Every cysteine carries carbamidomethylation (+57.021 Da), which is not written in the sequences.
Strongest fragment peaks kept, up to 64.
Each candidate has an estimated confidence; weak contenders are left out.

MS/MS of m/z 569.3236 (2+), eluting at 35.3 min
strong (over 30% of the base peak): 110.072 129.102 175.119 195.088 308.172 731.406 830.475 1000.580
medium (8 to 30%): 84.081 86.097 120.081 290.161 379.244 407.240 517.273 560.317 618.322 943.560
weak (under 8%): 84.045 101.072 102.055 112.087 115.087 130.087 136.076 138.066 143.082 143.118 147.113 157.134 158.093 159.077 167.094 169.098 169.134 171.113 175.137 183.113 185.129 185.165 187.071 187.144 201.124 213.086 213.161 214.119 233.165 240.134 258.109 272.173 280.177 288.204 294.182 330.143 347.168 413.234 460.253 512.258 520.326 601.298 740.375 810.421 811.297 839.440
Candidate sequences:
#1 HGLVLTGLGDR, secure, 99%
Calculated mass: 1136.6302 Da; Share of listed intensity explained: 76%; Protein match: Polysaccharide biosynthesis protein with aminopeptidase-like domain (FRAAL6242, Q0RCG0); Measured neutral mass: 1136.633 Da
Peak identities:
175.119 y1 +R
347.168 y3 +GD
460.253 y4 +L
517.273 y5 +G
618.322 y6 +T
731.406 y7 +L
830.475 y8 +V
943.560 y9 +L
1000.580 y10 +G
195.088 b2 +HG
308.172 b3 +L
407.240 b4 +V
520.326 b5 +L
158.093 y1-NH3
330.143 y3-NH3
601.298 y6-NH3
290.161 b3-H2O
167.094 a2
280.177 a3
379.244 a4
560.317 precursor-H2O++
143.118 internal GL-CO
159.077 internal TG
171.113 internal GL
185.165 internal LV-CO
213.161 internal LV
86.097 immonium L/I
110.072 immonium H
112.087 immonium R-NH3

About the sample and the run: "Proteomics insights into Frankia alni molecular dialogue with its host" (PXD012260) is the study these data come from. Source organism: Frankia alni ACN14a. Experimental condition: strain: ACN14a. Cleaved with trypsin. For these measurements the instrument was Q Exactive.